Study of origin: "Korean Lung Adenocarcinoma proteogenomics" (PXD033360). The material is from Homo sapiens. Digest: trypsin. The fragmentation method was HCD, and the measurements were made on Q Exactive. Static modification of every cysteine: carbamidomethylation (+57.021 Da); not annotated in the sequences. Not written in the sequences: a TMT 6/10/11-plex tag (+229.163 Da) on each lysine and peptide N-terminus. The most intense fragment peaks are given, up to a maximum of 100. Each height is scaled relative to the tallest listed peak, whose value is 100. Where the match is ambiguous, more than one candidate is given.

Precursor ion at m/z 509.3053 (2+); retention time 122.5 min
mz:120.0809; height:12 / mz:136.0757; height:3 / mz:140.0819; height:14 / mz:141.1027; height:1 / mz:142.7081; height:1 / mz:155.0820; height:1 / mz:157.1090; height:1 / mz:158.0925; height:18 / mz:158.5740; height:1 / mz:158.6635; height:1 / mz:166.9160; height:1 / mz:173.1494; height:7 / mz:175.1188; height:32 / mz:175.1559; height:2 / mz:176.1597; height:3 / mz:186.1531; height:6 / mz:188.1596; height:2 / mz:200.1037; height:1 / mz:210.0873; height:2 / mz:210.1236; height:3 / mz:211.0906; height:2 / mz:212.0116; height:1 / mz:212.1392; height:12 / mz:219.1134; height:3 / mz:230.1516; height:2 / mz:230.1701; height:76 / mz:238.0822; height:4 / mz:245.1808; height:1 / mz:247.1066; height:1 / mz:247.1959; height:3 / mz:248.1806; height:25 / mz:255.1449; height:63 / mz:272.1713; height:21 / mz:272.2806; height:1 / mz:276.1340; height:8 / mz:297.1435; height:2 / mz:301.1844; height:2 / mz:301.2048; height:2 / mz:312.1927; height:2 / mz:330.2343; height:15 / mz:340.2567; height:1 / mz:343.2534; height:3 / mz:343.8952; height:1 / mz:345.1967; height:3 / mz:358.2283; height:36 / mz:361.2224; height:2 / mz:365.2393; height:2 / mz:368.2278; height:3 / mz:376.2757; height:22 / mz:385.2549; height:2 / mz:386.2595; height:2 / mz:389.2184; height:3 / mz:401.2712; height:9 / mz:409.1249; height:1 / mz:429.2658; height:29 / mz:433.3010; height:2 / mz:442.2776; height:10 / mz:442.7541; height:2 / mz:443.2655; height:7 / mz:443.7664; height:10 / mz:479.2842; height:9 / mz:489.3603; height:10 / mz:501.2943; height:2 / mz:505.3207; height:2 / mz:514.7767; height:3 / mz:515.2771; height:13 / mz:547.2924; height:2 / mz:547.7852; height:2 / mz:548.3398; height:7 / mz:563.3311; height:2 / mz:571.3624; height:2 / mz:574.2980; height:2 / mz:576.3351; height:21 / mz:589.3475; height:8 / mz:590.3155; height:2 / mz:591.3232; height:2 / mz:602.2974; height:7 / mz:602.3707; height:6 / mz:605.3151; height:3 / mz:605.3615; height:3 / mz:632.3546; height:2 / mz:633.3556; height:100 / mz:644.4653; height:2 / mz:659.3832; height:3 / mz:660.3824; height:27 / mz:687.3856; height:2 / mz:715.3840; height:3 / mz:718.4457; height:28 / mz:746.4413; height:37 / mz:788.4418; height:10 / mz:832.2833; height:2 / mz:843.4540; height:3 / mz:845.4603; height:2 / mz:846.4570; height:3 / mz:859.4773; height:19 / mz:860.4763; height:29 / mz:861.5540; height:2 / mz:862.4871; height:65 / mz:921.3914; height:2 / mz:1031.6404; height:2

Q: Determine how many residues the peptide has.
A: Peptide length = 7 residues.

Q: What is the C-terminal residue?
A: R = arginine.

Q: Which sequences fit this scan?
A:
  QAFGLPR (99%)

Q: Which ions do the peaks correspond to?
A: 175.1188 is y1, 272.1713 is y2, 385.2549 is y3, 442.2776 is y4, 589.3475 is y5, 660.3824 is y6, 358.2283 is b1, 429.2658 is b2, 576.3351 is b3, 633.3556 is b4, 746.4413 is b5, 157.1090 is y1-H2O, 158.0925 is y1-NH3, 255.1449 is y2-NH3, 368.2278 is y3-NH3, 330.2343 is a1, 401.2712 is a2, 548.3398 is a3, 605.3615 is a4, 718.4457 is a5, 219.1134 is int. AF, 276.1340 is int. AFG, 389.2184 is int. AFGL, 120.0809 is imm. F, 230.1701 is intact tag

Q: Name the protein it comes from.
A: Heat shock protein beta-1 (HSPB1, P04792), residues 31 to 37.

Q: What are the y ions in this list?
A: y1, y2, y3, y4, y5 and y6.